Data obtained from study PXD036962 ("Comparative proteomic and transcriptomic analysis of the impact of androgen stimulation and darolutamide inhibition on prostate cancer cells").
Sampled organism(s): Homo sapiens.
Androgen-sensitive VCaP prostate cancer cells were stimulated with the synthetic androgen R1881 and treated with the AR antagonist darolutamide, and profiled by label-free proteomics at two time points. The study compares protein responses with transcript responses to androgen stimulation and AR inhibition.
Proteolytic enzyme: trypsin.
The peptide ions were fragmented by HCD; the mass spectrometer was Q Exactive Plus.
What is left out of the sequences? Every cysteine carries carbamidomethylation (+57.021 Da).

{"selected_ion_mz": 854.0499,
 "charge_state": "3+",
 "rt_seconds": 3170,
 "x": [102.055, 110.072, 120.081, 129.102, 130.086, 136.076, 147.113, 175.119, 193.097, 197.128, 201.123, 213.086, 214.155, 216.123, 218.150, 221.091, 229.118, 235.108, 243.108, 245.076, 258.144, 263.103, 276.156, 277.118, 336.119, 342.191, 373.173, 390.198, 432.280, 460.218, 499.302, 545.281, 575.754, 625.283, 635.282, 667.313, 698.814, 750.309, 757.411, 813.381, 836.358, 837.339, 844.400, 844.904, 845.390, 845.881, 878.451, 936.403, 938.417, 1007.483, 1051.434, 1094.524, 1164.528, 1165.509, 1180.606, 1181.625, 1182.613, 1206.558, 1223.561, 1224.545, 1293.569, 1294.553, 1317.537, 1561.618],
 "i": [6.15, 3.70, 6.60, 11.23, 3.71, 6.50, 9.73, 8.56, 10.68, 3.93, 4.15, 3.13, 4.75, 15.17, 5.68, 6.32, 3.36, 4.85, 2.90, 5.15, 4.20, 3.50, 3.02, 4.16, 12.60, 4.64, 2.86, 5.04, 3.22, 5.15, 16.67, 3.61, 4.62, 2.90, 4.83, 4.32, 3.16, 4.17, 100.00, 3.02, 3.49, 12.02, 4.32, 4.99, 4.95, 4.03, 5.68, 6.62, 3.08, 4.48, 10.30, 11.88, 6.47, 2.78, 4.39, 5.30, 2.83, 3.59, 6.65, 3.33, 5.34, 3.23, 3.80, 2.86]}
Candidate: HKAEEVEDETVELDVSDEEMAR
Estimated probability: 0.90
Other possibilities: nothing close
Modifications: none | Theoretical neutral mass: 2559.1283 Da | Share of listed intensity explained: 18% | Measured neutral mass: 2559.128 Da | Residues the ladder does not order: H1-D8, E9-V11, E18-A21
Identified fragments:
102.06  imm(E)
110.07  imm(H)
175.12  y1
575.75  b10-H2O++
625.28  b11-H2O++
635.28  y5
698.81  b12++
750.31  y6
837.34  y7
936.40  y8
938.42  b8
1051.43  y9
1164.53  y10
1293.57  y11